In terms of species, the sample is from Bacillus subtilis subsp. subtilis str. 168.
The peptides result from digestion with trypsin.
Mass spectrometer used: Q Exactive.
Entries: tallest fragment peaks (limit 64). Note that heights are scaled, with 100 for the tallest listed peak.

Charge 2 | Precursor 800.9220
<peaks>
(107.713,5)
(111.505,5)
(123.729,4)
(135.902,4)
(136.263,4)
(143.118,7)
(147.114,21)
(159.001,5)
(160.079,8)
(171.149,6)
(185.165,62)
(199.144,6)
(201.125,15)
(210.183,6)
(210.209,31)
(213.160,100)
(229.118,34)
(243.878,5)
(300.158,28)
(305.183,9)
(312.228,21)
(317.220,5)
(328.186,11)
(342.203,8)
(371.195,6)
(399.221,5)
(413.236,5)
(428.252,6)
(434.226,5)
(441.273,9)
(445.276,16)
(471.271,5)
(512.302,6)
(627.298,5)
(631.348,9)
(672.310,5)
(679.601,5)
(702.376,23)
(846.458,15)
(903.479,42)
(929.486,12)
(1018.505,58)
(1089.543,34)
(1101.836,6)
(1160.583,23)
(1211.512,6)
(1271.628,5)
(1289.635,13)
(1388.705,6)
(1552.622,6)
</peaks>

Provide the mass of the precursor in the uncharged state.
1599.829 Da, from (m/z − 1.00728) × 2.

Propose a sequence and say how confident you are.
IVVEAAN[+0.9840]GPTTLEGTK [0.99]

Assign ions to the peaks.
* 147.11 = y1 +K
* 305.18 = y3 +GT
* 434.23 = y4 +E
* 846.46 = y8
* 903.48 = y9 +G
* 1018.51 = y10 +N[+0.9840]
* 1089.54 = y11 +A
* 1160.58 = y12 +A
* 1289.64 = y13 +E
* 1388.71 = y14 +V
* 213.16 = b2 +IV
* 312.23 = b3 +V
* 441.27 = b4 +E
* 512.30 = b5 +A
* 1271.63 = y13-H2O
* 185.17 = a2
* 171.15 = internal VV-CO
* 199.14 = internal VV
* 201.13 = internal VE-CO
* 229.12 = internal VE
* 300.16 = internal VEA
* 328.19 = internal VVE
* 371.20 = internal VEAA